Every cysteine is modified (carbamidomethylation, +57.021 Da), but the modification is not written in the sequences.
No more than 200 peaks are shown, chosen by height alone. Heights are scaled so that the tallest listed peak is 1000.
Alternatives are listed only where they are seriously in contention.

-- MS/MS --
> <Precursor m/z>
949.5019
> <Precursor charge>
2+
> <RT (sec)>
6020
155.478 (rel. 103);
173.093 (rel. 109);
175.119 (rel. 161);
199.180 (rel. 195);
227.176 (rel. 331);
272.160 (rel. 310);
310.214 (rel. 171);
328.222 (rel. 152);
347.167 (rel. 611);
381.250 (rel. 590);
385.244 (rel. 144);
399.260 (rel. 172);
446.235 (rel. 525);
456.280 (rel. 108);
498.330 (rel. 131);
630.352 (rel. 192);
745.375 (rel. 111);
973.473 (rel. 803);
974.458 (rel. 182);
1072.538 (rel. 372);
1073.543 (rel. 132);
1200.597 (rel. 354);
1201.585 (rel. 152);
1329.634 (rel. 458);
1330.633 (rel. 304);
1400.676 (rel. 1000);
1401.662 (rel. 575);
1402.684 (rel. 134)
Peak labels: 175.119: y1 +R | 347.167: y3 +GD | 446.235: y4 +V | 630.352: y6 +AI | 973.473: y9 +NND | 1072.538: y10 +V | 1200.597: y11 +Q | 1329.634: y12 +E | 1400.676: y13 +A | 227.176: b2 +LI | 328.222: b3 +T | 399.260: b4 +A | 498.330: b5 +V | 310.214: b3-H2O | 381.250: b4-H2O | 199.180: a2 | 173.093: int TA | 272.160: int TAV | 385.244: int ITAV | 1073.543: y10 iso1 | 1330.633: y12 iso1
Leading candidate: LITAVAEQVNNDAIVGDR (confidence 0.99)
Modified residues: none | Mass error: -0.7 ppm | Intensity explained: 84% | Bonds covered: 12 of 17 | Protein match: Alpha-1,4 glucan phosphorylase (pygl-1, Q9N5U1) | Protein's organism: Caenorhabditis elegans | Measured neutral mass: 1896.989 Da | Stretches of unproven order: N10-D12, A13-I14, G16-D17

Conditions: Sample origin: Caenorhabditis elegans. The sample: material: whole animals, neuronal proteins labelled by TurboID; genotype: pkc-1(nj3) loss of function; pan-neuronal TurboID; time: young adult; extract: streptavidin-enriched proteins, total peptides. Enzyme: trypsin. The instrument in this experiment was Q Exactive HF; ions were fragmented by HCD.